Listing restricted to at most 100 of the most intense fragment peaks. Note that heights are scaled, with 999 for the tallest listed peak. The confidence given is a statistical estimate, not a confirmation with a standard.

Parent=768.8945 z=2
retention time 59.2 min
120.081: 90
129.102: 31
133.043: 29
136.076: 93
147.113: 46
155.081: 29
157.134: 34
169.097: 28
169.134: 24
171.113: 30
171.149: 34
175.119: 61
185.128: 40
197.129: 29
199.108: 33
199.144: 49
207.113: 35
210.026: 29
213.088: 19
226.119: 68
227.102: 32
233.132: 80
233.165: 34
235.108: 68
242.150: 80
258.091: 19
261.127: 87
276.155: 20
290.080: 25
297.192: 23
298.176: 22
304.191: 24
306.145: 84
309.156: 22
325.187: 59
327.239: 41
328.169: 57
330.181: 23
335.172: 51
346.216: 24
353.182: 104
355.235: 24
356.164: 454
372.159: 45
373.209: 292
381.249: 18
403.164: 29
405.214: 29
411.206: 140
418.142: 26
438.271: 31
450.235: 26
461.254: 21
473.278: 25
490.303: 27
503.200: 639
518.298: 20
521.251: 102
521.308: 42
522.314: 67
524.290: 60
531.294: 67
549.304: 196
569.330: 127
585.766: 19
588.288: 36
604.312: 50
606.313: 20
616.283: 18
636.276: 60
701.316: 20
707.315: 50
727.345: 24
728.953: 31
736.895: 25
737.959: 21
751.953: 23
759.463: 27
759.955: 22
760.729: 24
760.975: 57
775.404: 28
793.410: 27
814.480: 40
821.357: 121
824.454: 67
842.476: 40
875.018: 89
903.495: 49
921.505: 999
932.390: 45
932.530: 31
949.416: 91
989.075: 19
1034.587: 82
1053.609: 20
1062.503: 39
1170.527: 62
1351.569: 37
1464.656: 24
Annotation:
mz,ion
147.113,y1
276.155,y2
373.209,y3
569.330,y5
824.454,y8
921.505,y9
461.254,y9(2+)
1034.587,y10
356.164,b3
503.200,b4
616.283,b5
129.102,y1-18
903.495,y9-18
328.169,a3
588.288,a5
736.895,precursor-64(2+)
155.081,internal PG
169.134,internal PV-28
171.113,internal PT-28
197.129,internal PV
199.108,internal PT
227.102,internal PE
233.132,internal LM(ox)-28
261.127,internal LM(ox)
298.176,internal TPV
353.182,internal PGPT
450.235,internal PGPTP
549.304,internal PGPTPV
Peptide: (pyro)-QMLM(ox)IPGPTPVPEK
Certainty: near certain
Alternative assignments: none found
Calculated monoisotopic mass: 1535.7728 Da
Bond coverage: 8 of 13

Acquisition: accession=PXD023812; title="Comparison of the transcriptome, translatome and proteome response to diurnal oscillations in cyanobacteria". Source species: Synechocystis sp. PCC 6803 substr. GT-I. Sample details: strain: PCC 6803 substrain GT-I; material: cells; medium: BG-11; setting: turbidostat photobioreactor, artificial day-night light regime, 7% CO2. Proteolytic enzyme: trypsin. Measured on Q Exactive HF (HCD).